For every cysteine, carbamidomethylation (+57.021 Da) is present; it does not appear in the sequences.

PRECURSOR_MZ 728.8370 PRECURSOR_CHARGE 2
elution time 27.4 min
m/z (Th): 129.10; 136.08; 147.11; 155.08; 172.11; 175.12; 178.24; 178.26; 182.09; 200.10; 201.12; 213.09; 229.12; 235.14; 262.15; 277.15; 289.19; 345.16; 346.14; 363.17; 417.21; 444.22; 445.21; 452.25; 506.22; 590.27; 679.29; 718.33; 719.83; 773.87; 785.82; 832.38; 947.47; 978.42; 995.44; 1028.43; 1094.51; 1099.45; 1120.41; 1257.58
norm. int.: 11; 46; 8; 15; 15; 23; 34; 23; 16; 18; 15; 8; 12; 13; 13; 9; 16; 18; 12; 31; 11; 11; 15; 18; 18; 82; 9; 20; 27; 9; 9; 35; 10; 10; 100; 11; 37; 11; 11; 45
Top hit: QAYVYNQPACSR, almost certain, 99%
Modified residues: only the fixed ones; Matched intensity: 67%; Cleavages seen: 8 of 11; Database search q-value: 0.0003
Peaks accounted for: 136.08 [Y immonium]; 172.11 [a2]; 175.12 [y1]; 182.09 [b2-H2O]; 200.10 [b2]; 262.15 [y2]; 345.16 [b3-H2O]; 346.14 [b3-NH3]; 363.17 [b3]; 444.22 [b4-H2O]; 445.21 [b4-NH3]; 590.27 [y5]; 718.33 [y6]; 719.83 [prec-H2O^2]; 832.38 [y7]; 978.42 [y8-NH3]; 995.44 [y8]; 1094.51 [y9]; 1257.58 [y10]

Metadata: Species of origin: Moorella thermoacetica ATCC 39073. The sample: strain: ATCC 39073. Digestion of the proteins employed trypsin. Peptides were fragmented with HCD and the spectra were recorded on Orbitrap Fusion Lumos.